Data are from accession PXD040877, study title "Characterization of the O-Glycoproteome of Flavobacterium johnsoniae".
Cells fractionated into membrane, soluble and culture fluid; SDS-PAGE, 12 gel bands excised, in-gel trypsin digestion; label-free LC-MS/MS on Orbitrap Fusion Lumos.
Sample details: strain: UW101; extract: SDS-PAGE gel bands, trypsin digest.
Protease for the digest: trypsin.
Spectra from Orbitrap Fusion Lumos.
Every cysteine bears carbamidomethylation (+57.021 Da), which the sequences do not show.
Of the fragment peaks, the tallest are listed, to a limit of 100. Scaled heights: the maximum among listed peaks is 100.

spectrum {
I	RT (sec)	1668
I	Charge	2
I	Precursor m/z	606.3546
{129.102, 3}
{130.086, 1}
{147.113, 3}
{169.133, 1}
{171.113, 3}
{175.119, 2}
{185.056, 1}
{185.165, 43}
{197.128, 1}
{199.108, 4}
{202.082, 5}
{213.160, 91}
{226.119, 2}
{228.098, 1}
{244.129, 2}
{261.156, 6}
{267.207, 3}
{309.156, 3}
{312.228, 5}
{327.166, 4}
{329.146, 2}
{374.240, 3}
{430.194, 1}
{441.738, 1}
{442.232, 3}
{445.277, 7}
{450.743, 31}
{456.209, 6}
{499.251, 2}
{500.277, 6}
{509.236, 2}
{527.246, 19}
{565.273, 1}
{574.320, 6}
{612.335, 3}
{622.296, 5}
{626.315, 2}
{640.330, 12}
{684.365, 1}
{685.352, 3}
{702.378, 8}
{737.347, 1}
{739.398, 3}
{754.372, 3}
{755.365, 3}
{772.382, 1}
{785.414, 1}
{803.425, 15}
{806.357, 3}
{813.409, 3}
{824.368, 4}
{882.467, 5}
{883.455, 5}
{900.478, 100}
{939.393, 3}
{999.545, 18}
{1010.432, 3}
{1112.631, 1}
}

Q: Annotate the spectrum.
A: 129.102: y1-H2O+, 130.086: y1-NH3+, 147.113: y1+, 169.133: int(VP-CO), 171.113: int(PT-CO), 185.165: a2+, 197.128: int(VP), 199.108: int(PT), 213.160: b2+, 244.129: y2-NH3+, 261.156: y2+, 309.156: int(PTQ-H2O), 312.228: b3+, 327.166: int(PTQ), 329.146: int(QEA), 374.240: y3+, 430.194: int(TQEA), 441.738: y8-H2O++, 442.232: y8-NH3++, 445.277: y4+, 450.743: y8++, 456.209: int(PTQE), 500.277: y9++, 527.246: int(PTQEA), 574.320: y5+, 640.330: int(PTQEAI), 684.365: y6-H2O+, 685.352: y6-NH3+, 702.378: y6+, 785.414: y7-H2O+, 803.425: y7+, 882.467: y8-H2O+, 883.455: y8-NH3+, 900.478: y8+, 999.545: y9+, 1112.631: y10+

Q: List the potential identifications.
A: VLVPTQEAINK
Est. probability: 0.99